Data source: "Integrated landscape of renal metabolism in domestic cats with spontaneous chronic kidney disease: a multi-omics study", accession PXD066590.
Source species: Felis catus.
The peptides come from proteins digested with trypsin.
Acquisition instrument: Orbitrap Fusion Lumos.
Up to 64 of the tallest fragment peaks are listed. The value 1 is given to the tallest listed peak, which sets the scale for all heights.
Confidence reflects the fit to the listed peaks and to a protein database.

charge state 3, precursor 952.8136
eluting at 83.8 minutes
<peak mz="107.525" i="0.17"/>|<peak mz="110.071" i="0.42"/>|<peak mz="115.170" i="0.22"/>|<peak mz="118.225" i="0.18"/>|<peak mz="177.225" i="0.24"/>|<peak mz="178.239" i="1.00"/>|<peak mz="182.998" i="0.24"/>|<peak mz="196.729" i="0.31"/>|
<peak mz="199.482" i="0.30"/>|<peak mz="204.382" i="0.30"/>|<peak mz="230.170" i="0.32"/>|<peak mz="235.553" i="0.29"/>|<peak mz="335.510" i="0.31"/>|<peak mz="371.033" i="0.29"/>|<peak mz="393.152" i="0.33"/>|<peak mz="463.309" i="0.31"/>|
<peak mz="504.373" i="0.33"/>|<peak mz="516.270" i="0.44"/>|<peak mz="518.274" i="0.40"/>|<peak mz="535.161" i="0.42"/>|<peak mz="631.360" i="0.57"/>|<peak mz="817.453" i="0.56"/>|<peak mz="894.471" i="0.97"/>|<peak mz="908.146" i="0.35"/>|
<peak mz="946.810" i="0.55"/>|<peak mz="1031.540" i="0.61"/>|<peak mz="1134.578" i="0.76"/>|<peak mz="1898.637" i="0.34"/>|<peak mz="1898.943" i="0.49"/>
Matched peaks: 894.471 = y6, 1134.578 = b9, 1031.540 = y7, 631.360 = b4, 817.453 = b6, 946.810 = precursor-H2O(3+), 516.270 = y7(2+), 110.071 = imm(H), 518.274 = b3, 230.170 = whole tag, 463.309 = y2
Sequences that fit: {"[+229.1629]-SSNLSVTTDFSESLQHSNTESK[+229.1629]": "90%"}
Modifications: a TMT 6/10/11-plex tag on the N-terminus and a TMT 6/10/11-plex tag on K22
Chemical formula: C114[13C]8H196N30[15N]2O46
Calculated monoisotopic mass: 2855.4191 Da
Precursor error: -0.0 ppm
Share of listed intensity explained: 49%
Bonds covered: 7 of 21
Neutral mass: 2855.419 Da
Order not fixed by the main ion series: S1-N3, S5-V6, T7-D9, F10-Q15, S17-E20, S21-K22